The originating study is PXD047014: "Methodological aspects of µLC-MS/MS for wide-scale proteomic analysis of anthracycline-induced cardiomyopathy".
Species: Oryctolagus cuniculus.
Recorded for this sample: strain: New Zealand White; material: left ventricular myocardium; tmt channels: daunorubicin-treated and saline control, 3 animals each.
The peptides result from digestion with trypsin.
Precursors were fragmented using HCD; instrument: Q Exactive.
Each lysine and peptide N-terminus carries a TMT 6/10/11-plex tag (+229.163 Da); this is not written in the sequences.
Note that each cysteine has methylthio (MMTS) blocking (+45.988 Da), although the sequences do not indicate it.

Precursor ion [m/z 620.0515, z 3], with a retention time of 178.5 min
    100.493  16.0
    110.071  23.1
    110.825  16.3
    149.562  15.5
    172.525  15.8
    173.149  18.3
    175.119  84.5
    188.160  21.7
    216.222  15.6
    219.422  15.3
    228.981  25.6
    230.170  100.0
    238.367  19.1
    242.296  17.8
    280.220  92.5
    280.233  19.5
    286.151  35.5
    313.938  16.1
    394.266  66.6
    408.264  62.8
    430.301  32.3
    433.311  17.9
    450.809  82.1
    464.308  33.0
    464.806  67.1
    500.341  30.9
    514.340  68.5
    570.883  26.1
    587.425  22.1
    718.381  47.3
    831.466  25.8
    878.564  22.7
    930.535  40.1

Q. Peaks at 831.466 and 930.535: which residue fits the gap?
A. The residue mass of valine (V) is 99.068, which matches the gap of 99.069.

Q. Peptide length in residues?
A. Its length is 13 residues.

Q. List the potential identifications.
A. KPMLVLGSSALQR (prob. 99%)

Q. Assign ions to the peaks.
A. 175.119 = y1 | 230.170 = cleaved tag | 286.151 = y2-NH3 | 408.264 = b3^2 | 464.806 = b4^2 | 514.340 = b5^2 | 570.883 = b6^2 | 587.425 = b1 | 718.381 = y7 | 831.466 = y8 | 930.535 = y9

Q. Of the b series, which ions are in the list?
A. b1, b3, b4, b5 and b6.

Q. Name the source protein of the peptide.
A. NADH-ubiquinone oxidoreductase 75 kDa subunit, mitochondrial (NDUFS1, G1T359), residues 471 to 483.

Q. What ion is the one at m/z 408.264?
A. What appears at m/z 408.264 is b3^2, namely the first 3 residues (KPM), charge 2+.

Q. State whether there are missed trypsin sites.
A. There are none.